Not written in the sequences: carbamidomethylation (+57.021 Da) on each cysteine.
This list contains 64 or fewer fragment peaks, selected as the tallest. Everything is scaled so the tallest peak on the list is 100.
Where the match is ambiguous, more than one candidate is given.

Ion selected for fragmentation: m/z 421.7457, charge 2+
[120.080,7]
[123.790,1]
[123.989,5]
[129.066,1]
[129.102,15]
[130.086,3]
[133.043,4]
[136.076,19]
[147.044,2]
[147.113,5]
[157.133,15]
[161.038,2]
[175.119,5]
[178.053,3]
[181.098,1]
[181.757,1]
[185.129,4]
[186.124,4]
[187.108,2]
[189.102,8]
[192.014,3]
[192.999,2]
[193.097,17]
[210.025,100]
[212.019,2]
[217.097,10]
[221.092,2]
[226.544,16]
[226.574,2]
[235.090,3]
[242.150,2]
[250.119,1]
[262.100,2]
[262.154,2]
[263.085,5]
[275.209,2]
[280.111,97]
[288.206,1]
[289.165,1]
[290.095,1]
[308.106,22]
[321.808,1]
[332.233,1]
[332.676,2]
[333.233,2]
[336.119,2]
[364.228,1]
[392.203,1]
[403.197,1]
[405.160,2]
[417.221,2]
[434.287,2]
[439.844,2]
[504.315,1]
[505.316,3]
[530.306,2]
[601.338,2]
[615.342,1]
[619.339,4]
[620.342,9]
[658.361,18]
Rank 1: ALGAIQNR
Probability: 0.80
Peak assignments:
658.361 y6
157.133 a2
175.119 y1
185.129 b2
417.221 y3
242.150 b3
601.338 y5
530.306 y4
289.165 y2

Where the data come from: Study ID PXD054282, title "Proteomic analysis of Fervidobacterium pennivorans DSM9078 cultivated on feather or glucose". The sample was prepared from Fervidobacterium pennivorans DSM 9078. The study asks which enzymes the thermophilic anaerobe Fervidobacterium pennivorans DSM 9078 uses to degrade chicken feather keratin. Cells were grown with feather or glucose as the sole carbon source, and both the cellular proteome and the exoproteome were analysed by label-free shotgun proteomics. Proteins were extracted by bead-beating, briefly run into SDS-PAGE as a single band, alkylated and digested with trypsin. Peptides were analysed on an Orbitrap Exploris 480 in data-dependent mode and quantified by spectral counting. Digestion was done with trypsin. Mass spectrometer used: Orbitrap Exploris 480.